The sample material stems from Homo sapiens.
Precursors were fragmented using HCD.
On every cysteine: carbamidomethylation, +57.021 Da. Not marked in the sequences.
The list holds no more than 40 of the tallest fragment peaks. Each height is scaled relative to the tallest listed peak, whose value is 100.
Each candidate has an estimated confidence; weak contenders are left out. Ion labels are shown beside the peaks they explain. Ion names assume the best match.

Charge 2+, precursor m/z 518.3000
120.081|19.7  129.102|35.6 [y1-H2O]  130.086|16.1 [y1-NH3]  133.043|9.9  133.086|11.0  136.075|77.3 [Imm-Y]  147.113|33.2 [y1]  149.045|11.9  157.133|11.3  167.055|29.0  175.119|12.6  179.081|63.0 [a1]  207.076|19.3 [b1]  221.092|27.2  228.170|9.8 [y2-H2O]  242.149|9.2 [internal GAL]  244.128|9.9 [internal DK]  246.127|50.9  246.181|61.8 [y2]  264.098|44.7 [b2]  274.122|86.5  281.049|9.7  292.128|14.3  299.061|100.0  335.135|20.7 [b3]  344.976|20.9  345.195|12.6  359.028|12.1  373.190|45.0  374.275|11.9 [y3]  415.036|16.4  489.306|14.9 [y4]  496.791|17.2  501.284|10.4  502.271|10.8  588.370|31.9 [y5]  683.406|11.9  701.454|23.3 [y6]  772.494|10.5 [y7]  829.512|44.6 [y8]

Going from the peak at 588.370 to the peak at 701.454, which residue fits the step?
Difference 113.084, in line with leucine or isoleucine (L/I) (residue mass 113.084).

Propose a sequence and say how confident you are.
1. (+43.01)-YGALVDKVK (0.90)

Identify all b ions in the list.
b1, b2 and b3.

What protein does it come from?
Collagen alpha-1(VI) chain (COL6A1, P12109), residues 55 to 63.

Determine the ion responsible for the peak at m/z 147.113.
mz=147.113; ion=y1; description=the last residue (K), charge 1+